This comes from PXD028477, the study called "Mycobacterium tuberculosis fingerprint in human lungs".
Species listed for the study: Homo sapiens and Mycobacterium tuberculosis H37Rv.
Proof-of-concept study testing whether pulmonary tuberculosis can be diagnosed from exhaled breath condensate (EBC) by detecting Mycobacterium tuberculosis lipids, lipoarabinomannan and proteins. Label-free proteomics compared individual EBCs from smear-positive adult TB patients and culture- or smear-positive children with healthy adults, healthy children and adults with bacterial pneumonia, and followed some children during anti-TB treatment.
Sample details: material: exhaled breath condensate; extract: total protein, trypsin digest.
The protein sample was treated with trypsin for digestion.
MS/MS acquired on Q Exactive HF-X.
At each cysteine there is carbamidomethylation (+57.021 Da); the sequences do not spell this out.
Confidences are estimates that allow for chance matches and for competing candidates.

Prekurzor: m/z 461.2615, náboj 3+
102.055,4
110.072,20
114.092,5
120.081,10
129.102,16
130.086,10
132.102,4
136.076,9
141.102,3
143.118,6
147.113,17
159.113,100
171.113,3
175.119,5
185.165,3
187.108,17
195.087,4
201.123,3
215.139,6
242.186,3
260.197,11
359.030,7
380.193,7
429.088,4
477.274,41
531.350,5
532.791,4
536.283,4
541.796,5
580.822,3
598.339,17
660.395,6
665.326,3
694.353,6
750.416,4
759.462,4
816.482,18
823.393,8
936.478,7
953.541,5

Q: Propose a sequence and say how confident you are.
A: SVLEHGVETGIIK, 99%

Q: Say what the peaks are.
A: 102.055 [immonium E] | 110.072 [immonium H] | 129.102 [y1-H2O] | 130.086 [y1-NH3] | 143.118 [internal-GI-CO] | 147.113 [y1] | 159.113 [a2] | 171.113 [internal-GI] | 187.108 [b2] | 195.087 [internal-HG] | 242.186 [y2-H2O] | 260.197 [y2] | 380.193 [internal-LEH] | 477.274 [y9++] | 531.350 [y5] | 532.791 [y10-H2O++] | 541.796 [y10++] | 598.339 [y11++] | 660.395 [y6] | 759.462 [y7] | 816.482 [y8] | 953.541 [y9]

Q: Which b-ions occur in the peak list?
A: b2.

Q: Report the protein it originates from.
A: Cytochrome bc1 complex cytochrome b subunit (qcrB, P9WP37, Mycobacterium tuberculosis), residues 444 to 456.